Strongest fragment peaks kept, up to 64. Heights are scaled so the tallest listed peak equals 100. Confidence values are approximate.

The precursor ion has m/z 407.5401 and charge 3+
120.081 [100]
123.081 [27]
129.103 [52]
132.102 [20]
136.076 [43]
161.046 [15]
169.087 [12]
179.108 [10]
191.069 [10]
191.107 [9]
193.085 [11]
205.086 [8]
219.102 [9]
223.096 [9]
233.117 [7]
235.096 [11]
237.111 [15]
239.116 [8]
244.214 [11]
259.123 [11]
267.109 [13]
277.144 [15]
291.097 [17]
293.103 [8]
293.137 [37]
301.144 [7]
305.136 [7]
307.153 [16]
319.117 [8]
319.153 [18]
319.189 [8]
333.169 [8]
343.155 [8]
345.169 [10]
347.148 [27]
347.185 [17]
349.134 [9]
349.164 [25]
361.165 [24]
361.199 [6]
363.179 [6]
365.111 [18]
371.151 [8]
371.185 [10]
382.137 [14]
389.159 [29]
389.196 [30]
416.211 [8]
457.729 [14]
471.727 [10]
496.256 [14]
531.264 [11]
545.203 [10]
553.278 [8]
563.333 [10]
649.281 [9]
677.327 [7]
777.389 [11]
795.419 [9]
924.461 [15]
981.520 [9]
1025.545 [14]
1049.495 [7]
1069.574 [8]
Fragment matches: 132.102 [y1 +L], 563.333 [y4 +RQF], 267.109 [b2 +HE], 382.137 [b3 +D], 545.203 [b4 +Y], 471.727 [b7 2+ +IRQ], 239.116 [a2], 120.081 [imm F], 136.076 [imm Y]
Sequence: HEDYIRQFL - 99%
Modifications: none
Monoisotopic mass: 1219.5986 Da
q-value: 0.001
Protein: Biliverdin reductase A (BLVRA, P53004)
Species: Homo sapiens
Order not shown by the fragments: H1-E2, R6-Q7

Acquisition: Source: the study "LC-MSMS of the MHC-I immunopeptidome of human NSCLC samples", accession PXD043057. Sample: Homo sapiens. No enzymatic digestion preceded the measurement of these peptides. Instrument for these spectra: orbitrap.